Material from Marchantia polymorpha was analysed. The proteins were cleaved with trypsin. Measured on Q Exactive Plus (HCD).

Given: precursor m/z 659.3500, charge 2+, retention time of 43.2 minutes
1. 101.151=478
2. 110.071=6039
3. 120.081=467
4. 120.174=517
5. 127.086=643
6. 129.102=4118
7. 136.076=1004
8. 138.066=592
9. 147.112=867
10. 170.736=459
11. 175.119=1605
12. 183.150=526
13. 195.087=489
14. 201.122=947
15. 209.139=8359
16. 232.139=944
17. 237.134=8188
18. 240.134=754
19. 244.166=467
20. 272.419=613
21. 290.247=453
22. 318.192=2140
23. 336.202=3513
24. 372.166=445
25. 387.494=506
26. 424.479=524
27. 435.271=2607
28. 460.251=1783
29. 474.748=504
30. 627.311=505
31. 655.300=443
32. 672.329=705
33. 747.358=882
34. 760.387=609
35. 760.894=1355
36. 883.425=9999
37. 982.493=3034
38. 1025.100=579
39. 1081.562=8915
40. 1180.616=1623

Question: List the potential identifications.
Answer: HVVVPNPDVEGR
P(correct): 0.99
Next best: n/a

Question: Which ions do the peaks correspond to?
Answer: 175.12 [y1]; 232.14 [y2]; 460.25 [y4]; 672.33 [y6]; 883.43 [y8]; 982.49 [y9]; 1081.56 [y10]; 237.13 [b2]; 336.20 [b3]; 435.27 [b4]; 655.30 [y6-NH3]; 318.19 [b3-H2O]; 209.14 [a2]; 110.07 [imm(H)]

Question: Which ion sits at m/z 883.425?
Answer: The peak at m/z 883.425 comes from y8, that is, the last 8 residues (PNPDVEGR), charge 1+.

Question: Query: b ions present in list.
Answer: b2, b3 and b4.

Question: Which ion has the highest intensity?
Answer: Ion: y8. m/z: 883.425. Corresponds to the last 8 residues (PNPDVEGR), charge 1+.

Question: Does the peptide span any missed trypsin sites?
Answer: No site was missed.